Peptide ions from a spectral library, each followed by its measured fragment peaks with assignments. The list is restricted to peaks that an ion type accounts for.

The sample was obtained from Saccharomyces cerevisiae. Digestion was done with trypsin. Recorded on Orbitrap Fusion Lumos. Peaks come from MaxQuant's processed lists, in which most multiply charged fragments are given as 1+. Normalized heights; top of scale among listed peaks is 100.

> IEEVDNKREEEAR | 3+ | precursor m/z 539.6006
215.1389 14 a2
243.1341 11 b2
246.1562 13 y2
573.7778 6 y9 2+
678.8273 7 y11-H2O 2+
743.3503 11 y12-H2O 2+
1031.5250 11 y8
1245.6208 25 y10
1374.6638 100 y11
1503.7065 100 y12
1616.7933 21 p
Confidence: secure, 99%

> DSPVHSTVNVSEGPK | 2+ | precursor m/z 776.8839
226.1542 10 y2-H2O
244.1647 15 y2
282.1079 14 b3-H2O
301.1864 20 y3
371.1923 6 a4
399.1846 4 b4
430.2287 4 y4
508.2519 8 a5
517.2587 8 y5
536.2442 9 b5
616.3331 4 y6
667.3438 4 y13-NH3 2+
730.3697 4 y7
829.4399 13 y8
930.4853 25 y9
1017.5156 80 y10
1136.5631 21 y11-H2O
1154.5743 100 y11
Confidence: secure, 99%

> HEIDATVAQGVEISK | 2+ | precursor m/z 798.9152
234.1448 42 y2
239.1140 47 a2
249.0981 24 b2-H2O
267.1090 100 b2
347.2298 23 y3
362.1829 36 b3-H2O
380.1941 23 b3
476.2731 17 y4
495.2196 20 b4
511.7493 27 b10 2+
632.3619 29 y6
649.2951 18 b6-H2O
667.3046 17 b6
766.3761 30 b7
789.9064 15 p-H2O 2+
831.4592 30 y8
837.4091 20 b8
930.5251 14 y9
965.4720 17 b9
1022.4935 33 b10
1031.5724 24 y10
1102.6132 22 y11
1217.6353 28 y12
1222.5999 26 a12
1250.6061 26 b12
1330.7233 61 y13
1459.7729 14 y14
Confidence: secure, 99%

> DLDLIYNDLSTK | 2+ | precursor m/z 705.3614
201.1236 55 a2
211.1077 3 b2-H2O
229.1187 34 b2
248.1608 4 y2
326.1357 3 b3-H2O
335.1933 12 y3
342.2029 6 internal-LDL
344.1459 78 b3
393.1413 6 internal-YND
429.2352 7 a4
448.2768 8 y4
457.2303 24 b4
506.2258 5 internal-IYND
563.3049 7 y5
570.3131 3 b5
677.3472 20 y6
822.3999 4 y7-H2O
840.4107 100 y7
953.4951 62 y8
1066.5786 19 y9
1181.6052 30 y10
Confidence: secure, 99%

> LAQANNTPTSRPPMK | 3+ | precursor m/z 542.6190
185.1282 11 b2
200.1027 6 internal-AQ
216.0977 3 internal-NT
229.0925 3 internal-NN
313.1872 6 b3
330.1411 2 internal-NNT
375.2052 2 y3
428.1883 2 internal-QANN
472.2590 9 y4
498.7682 2 y9-H2O 2+
556.2842 3 y10-NH3 2+
612.8151 2 y11-H2O 2+
712.3607 7 y13-H2O 2+
715.3906 5 y6
748.3724 3 y14-NH3 2+
816.4413 7 y7
895.4826 3 y8-H2O
913.4930 100 y8
1014.5397 12 y9
1128.5813 5 y10
1242.6274 13 y11
1295.6450 4 y12-H2O
1313.6632 24 y12
1423.7112 17 y13-H2O
1424.7000 21 y13-NH3
1441.7227 24 y13
1512.7610 19 y14
Confidence: secure, 99%

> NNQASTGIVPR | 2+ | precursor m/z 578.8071
212.0665 15 b2-NH3
229.0932 13 b2
243.1092 5 internal-NQ
255.1452 7 y2-NH3
272.1718 30 y2
340.1250 15 b3-NH3
357.1521 17 b3
371.2405 21 y3
411.1623 6 b4-NH3
428.1890 9 b4
455.7596 9 y9-H2O 2+
484.3239 4 y4
541.3464 27 y5
570.2933 4 p-NH3 2+
642.3943 26 y6
711.4127 4 y7-H2O
729.4263 79 y7
782.4493 4 y8-H2O
800.4633 100 y8
911.4962 9 y9-NH3
928.5225 39 y9
Confidence: secure, 99%